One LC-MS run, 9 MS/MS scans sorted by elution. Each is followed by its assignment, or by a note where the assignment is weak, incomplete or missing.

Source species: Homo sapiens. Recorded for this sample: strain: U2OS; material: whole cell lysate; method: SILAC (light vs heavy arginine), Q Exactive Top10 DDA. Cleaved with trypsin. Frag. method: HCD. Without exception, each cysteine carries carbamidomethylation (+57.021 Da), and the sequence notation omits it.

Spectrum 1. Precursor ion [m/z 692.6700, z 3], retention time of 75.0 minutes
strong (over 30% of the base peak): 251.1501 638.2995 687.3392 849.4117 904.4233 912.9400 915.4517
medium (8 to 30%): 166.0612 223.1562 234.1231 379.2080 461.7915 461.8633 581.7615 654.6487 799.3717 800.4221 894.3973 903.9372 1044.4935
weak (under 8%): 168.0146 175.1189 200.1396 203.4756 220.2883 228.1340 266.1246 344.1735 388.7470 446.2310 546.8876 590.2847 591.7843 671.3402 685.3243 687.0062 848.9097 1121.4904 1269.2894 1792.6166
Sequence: LHQVVETSHEDLPASQER isolated at M+1, probability 0.90
Modifications: none
Monoisotopic mass: 2074.0079 Da
Cleavages seen: 11 of 17
Protein's organism: Homo sapiens
Peak assignments: 175.1189 = y1, 590.2847 = y5, 687.3392 = y6, 344.1735 = y6(2+), 800.4221 = y7, 915.4517 = y8, 1044.4935 = y9, 685.3243 = y12(2+), 799.3717 = y14(2+), 848.9097 = y15(2+), 912.9400 = y16(2+), 654.6487 = y17(3+), 251.1501 = b2, 379.2080 = b3, 638.2995 = b11(2+), 903.9372 = y16-H2O(2+), 904.4233 = y16-NH3(2+), 223.1562 = a2, 200.1396 = QV-CO internal, 228.1340 = QV internal, 266.1246 = HQ internal, 849.4117 = y15(2+) iso1

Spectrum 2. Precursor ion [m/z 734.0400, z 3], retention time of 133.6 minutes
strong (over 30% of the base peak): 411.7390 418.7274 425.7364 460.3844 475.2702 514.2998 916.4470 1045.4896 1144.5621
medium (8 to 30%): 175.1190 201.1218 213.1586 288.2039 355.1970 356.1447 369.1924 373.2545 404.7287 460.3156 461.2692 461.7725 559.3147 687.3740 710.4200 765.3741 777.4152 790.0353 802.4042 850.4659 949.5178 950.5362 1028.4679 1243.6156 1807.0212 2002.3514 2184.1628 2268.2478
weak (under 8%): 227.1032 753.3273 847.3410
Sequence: [Carbamyl]-M[Oxidation]AKPEEVLVVENDQGEVVR, probability 0.90
Modifications: carbamylation on the N-terminus and oxidation on M1
Monoisotopic mass: 2199.0841 Da
Cleavages seen: 9 of 18
Protein's organism: Homo sapiens
Peak assignments: 175.1190 = y1, 373.2545 = y3, 559.3147 = y5, 687.3740 = y6, 802.4042 = y7, 916.4470 = y8, 1045.4896 = y9, 1144.5621 = y10, 1243.6156 = y11, 1028.4679 = y9-NH3, 213.1586 = VL internal, 227.1032 = PE internal, 355.1970 = KPE internal, 356.1447 = PEE internal

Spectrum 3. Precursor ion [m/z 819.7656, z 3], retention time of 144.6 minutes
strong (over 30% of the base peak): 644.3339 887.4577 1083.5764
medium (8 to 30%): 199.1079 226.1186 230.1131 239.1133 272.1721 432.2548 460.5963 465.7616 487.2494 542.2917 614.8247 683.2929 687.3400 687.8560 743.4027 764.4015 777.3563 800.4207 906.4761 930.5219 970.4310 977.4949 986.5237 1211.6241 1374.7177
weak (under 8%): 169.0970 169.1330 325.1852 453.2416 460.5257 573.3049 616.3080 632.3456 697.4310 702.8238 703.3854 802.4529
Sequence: PQVQLHVQSQTQPVSLANTQ[Deamidated]PR, probability 0.55 or PQVQLHVQSQTQPVSLAN[Deamidated]TQPR, probability 0.45
Protein's organism: Homo sapiens
Peak assignments for the leading candidate: 272.1721 = y2, 616.3080 = y5, 687.3400 = y6, 800.4207 = y7, 887.4577 = y8, 986.5237 = y9, 1083.5764 = y10, 542.2917 = y10(2+), 1211.6241 = y11, 764.4015 = y14(2+), 226.1186 = b2, 325.1852 = b3, 453.2416 = b4, 703.3854 = b6, 802.4529 = b7, 930.5219 = b8, 465.7616 = b8(2+), 573.3049 = b10(2+), 1374.7177 = b12, 687.8560 = b12(2+), 614.8247 = b11-H2O(2+), 230.1131 = QT internal

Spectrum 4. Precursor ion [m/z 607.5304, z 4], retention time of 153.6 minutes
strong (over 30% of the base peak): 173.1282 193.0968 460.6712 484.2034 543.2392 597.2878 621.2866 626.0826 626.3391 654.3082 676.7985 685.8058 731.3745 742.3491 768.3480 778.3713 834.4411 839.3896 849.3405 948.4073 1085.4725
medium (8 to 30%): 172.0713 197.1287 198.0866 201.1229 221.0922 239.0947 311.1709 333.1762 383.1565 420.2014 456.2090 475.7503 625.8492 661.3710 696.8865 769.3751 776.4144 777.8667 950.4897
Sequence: [Acetyl]-M[Oxidation]ENGVLGNALEGVHVEEEEGEK, probability 0.90
Modifications: acetylation on the N-terminus and oxidation on M1
Monoisotopic mass: 2426.0907 Da
Cleavages seen: 8 of 21
Protein's organism: Homo sapiens
Peak assignments: 333.1762 = y3, 849.3405 = y7, 948.4073 = y8, 1085.4725 = y9, 543.2392 = y9(2+), 621.2866 = y11(2+), 685.8058 = y12(2+), 742.3491 = y13(2+), 777.8667 = y14(2+), 676.7985 = y12-H2O(2+), 778.3713 = y14(2+) iso1

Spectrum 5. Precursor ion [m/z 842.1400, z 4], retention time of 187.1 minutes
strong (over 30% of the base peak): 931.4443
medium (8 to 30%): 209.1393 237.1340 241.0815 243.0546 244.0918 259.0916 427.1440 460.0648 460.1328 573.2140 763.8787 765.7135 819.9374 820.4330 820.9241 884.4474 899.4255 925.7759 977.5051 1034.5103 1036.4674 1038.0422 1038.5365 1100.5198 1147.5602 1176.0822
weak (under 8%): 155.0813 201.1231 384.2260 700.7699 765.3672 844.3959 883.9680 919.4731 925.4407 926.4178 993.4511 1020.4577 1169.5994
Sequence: EEADQPPSCGPEDDAQLQLALSLSREEHDK isolated at M+1, probability 0.90
Modifications: only the fixed ones
Monoisotopic mass: 3363.5161 Da
Cleavages seen: 9 of 29
Protein's organism: Homo sapiens
Peak assignments: 1100.5198 = y9, 819.9374 = y14(2+), 883.9680 = y15(2+), 919.4731 = y16(2+), 1034.5103 = y18(2+), 1147.5602 = y20(2+), 765.3672 = y20(3+), 1176.0822 = y21(2+), 931.4443 = y25(3+), 259.0916 = b2, 573.2140 = b5, 241.0815 = b2-H2O, 427.1440 = b4-H2O, 155.0813 = GP internal, 201.1231 = LS internal, 244.0918 = DQ internal, 820.4330 = y14(2+) iso1

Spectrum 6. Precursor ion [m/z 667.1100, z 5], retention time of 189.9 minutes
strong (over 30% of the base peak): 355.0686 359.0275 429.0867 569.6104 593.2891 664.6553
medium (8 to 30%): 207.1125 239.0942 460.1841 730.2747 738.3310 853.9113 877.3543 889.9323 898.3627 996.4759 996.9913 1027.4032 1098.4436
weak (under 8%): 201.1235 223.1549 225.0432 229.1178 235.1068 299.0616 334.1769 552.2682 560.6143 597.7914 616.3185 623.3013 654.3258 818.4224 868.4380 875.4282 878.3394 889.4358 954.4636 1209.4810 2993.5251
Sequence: HIDIHPENTHILDGNAVDLQ[Deamidated]AECDAFEEK, probability 0.50 or HIDIHPENTHILDGNAVDLQAECDAFEEK isolated at M+1, probability 0.40
Protein's organism: Homo sapiens
Peak assignments for the leading candidate: 552.2682 = y4, 623.3013 = y5, 738.3310 = y6, 898.3627 = y7, 1027.4032 = y8, 1098.4436 = y9, 616.3185 = b5, 597.7914 = b10(2+), 654.3258 = b11(2+), 853.9113 = b15(2+), 569.6104 = b15(3+), 889.4358 = b16(2+), 593.2891 = b16(3+), 996.4759 = b18(2+), 664.6553 = b18(3+), 1209.4810 = y10-H2O, 223.1549 = a2, 201.1235 = ID-CO internal, 229.1178 = ID internal, 889.9323 = b16(2+) iso1

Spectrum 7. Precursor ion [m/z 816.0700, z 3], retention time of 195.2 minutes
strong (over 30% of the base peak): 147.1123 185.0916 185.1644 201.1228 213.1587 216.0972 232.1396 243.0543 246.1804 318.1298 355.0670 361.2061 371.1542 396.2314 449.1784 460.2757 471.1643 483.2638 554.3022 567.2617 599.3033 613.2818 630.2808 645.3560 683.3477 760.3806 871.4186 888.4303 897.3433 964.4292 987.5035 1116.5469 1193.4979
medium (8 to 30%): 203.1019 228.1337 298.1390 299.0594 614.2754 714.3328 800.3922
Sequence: TTDLSVQTPSADLEVQDGQVDVK isolated at M+1, probability 0.85
Modifications: none
Monoisotopic mass: 2444.1918 Da
Cleavages seen: 12 of 22
Protein's organism: Homo sapiens
Peak assignments: 147.1123 = y1, 246.1804 = y2, 361.2061 = y3, 460.2757 = y4, 645.3560 = y6, 760.3806 = y7, 888.4303 = y8, 987.5035 = y9, 1116.5469 = y10, 800.3922 = y15(2+), 203.1019 = b2, 318.1298 = b3, 871.4186 = y8-NH3, 185.0916 = b2-H2O, 599.3033 = b6-H2O, 201.1228 = LS internal, 228.1337 = VQ internal, 371.1542 = PSAD internal, 613.2818 = PSADLE internal

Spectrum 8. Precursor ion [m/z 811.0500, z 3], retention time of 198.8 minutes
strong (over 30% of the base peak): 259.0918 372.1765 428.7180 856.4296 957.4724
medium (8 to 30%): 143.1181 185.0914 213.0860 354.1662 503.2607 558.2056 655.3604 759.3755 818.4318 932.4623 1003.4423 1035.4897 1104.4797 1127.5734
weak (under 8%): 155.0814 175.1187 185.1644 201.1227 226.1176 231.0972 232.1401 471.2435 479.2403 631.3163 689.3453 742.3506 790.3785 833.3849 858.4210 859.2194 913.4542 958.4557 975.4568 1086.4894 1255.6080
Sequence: EELVPSEEDFQGITPGAQGPSSR isolated at M+1, probability 0.75 or EELVPSEEDFQ[Deamidated]GITPGAQGPSSR, probability 0.10
Protein's organism: Homo sapiens
Peak assignments for the leading candidate: 175.1187 = y1, 503.2607 = y5, 631.3163 = y6, 759.3755 = y8, 856.4296 = y9, 428.7180 = y9(2+), 957.4724 = y10, 479.2403 = y10(2+), 1127.5734 = y12, 259.0918 = b2, 372.1765 = b3, 471.2435 = b4, 742.3506 = y8-NH3, 354.1662 = b3-H2O, 231.0972 = a2, 155.0814 = PG internal, 185.0914 = PS internal, 226.1176 = PGA internal, 558.2056 = PSEED internal

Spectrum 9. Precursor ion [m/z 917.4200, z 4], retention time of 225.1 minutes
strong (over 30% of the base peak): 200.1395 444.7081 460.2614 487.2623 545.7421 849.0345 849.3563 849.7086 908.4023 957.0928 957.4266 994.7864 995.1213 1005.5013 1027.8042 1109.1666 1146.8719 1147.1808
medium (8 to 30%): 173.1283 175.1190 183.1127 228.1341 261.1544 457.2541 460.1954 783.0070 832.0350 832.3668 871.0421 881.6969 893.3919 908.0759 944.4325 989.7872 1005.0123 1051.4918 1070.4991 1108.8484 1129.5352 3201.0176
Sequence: NLN[Deamidated]DQVLFIDQGNRPLFEDMTDSDCRDNAPR, probability 0.25 or NLNDQVLFIDQGN[Deamidated]RPLFEDMTDSDCRDNAPR, probability 0.25 or NLNDQ[Deamidated]VLFIDQGNRPLFEDMTDSDCRDNAPR, probability 0.15 or NLNDQVLFIDQ[Deamidated]GNRPLFEDMTDSDCRDNAPR, probability 0.15
Protein's organism: Homo sapiens
Peak assignments for the leading candidate: 175.1190 = y1, 457.2541 = y4, 444.7081 = y7(2+), 545.7421 = y9(2+), 832.0350 = y21(3+), 908.0759 = y23(3+), 957.0928 = y24(3+), 994.7864 = y25(3+), 1027.8042 = y26(3+), 1070.4991 = y27(3+), 1108.8484 = y28(3+), 1147.1808 = y29(3+), 228.1341 = b2, 200.1395 = a2, 832.3668 = y21(3+) iso1, 908.4023 = y23(3+) iso1, 957.4266 = y24(3+) iso1, 995.1213 = y25(3+) iso1